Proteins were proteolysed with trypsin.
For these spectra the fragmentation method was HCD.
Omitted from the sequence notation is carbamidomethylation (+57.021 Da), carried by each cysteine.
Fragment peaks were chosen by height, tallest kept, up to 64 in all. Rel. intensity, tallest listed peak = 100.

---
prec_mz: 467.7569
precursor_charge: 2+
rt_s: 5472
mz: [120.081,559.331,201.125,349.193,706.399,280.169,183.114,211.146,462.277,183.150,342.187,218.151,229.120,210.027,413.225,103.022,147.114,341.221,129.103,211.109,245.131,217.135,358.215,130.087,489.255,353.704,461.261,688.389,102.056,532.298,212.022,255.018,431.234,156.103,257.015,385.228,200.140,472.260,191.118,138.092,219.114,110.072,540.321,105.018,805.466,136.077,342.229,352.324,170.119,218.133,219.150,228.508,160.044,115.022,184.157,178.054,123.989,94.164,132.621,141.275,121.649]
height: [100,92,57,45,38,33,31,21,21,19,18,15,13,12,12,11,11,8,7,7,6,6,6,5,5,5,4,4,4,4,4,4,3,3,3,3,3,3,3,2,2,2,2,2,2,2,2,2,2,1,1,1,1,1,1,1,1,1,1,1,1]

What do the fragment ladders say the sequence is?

The precursor's neutral mass is 933.499 Da, given m/z 467.7569 and charge 2+.

y ions, from the C-terminus, starting at water plus a proton (19.018):
y1 147.114: +128.096 = K
y2 218.151: +71.037 = A
y3 349.193: +131.042 = M
y4 462.277: +113.084 = L/I
y5 559.331: +97.054 = P
y6 706.399: +147.068 = F
y7 805.466: +99.067 = V
Subtract the last y ion from the whole peptide (MH+): 129.04 = E

The assignment is EVFPIMAK, and calculation gives its mass as 933.499 Da. The ladders do not distinguish L from I.

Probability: 99%
Ions assigned: 102.056 -> a1, 120.081 -> immonium F, 129.103 -> y1-H2O, 130.087 -> y1-NH3, 147.114 -> y1, 183.150 -> PI-CO internal, 200.140 -> y2-H2O, 201.125 -> a2, 211.109 -> b2-H2O, 211.146 -> PI internal, 217.135 -> FP-CO internal, 218.151 -> y2, 229.120 -> b2, 245.131 -> FP internal, 280.169 -> y5++, 342.187 -> PIM internal, 349.193 -> y3, 353.704 -> y6++, 358.215 -> FPI internal, 413.225 -> PIMA internal, 462.277 -> y4, 489.255 -> FPIM internal, 559.331 -> y5, 706.399 -> y6, 805.466 -> y7